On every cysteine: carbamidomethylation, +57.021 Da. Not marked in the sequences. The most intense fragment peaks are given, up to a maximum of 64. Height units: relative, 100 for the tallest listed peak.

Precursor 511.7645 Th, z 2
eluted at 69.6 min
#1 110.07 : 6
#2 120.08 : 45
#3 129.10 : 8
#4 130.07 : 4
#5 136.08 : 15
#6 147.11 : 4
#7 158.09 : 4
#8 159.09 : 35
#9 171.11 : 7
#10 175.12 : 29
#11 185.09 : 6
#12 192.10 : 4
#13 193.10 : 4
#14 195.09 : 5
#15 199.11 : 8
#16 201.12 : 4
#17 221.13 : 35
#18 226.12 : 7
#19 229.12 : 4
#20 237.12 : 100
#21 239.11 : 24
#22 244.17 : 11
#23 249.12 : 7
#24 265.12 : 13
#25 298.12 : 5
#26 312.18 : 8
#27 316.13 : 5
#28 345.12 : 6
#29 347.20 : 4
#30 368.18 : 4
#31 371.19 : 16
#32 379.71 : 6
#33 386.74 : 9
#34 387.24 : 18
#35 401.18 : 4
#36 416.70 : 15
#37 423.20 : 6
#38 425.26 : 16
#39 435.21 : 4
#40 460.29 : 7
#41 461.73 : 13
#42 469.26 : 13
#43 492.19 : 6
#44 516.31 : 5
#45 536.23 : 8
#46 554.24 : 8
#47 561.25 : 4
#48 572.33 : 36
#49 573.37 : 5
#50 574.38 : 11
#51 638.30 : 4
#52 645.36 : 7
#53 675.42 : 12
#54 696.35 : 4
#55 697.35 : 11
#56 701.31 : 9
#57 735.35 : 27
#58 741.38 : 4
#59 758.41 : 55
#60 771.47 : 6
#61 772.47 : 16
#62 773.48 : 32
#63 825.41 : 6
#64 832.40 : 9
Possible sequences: {"TYWFIHR": "98%"}
Molecular formula: C51H67N13O10; Calculated mass: 1021.5134 Da; Error: +1.0 ppm; Explained intensity: 47%; Bonds covered: 5 of 6; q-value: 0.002; Protein: MICOS complex subunit MIC60 (A0A0F7SIR0); Position in protein: 821-827; Species: Phaffia rhodozyma; Peptide ends: one end was not made by the enzyme; Order taken from the database: T1-Y2
Fragment matches: 175.12 -> y1; 312.18 -> y2; 425.26 -> y3; 572.33 -> y4; 758.41 -> y5; 379.71 -> y5++; 265.12 -> b2; 158.09 -> y1-NH3; 741.38 -> y5-NH3; 371.19 -> y5-NH3++; 237.12 -> a2; 423.20 -> a3; 110.07 -> immonium H; 120.08 -> immonium F; 136.08 -> immonium Y; 159.09 -> immonium W

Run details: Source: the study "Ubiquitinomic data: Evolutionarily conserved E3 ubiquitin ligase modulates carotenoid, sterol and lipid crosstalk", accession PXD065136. Species sampled: Phaffia rhodozyma. Conditions of this sample: strain: CBS 6938; genotype: wild type; material: cells; time: 12 h culture; extract: K-ε-GG ubiquitin remnant peptide enrichment. Protease for the digest: trypsin. The mass spectrometer used was Q Exactive HF-X, with HCD as the fragmentation method.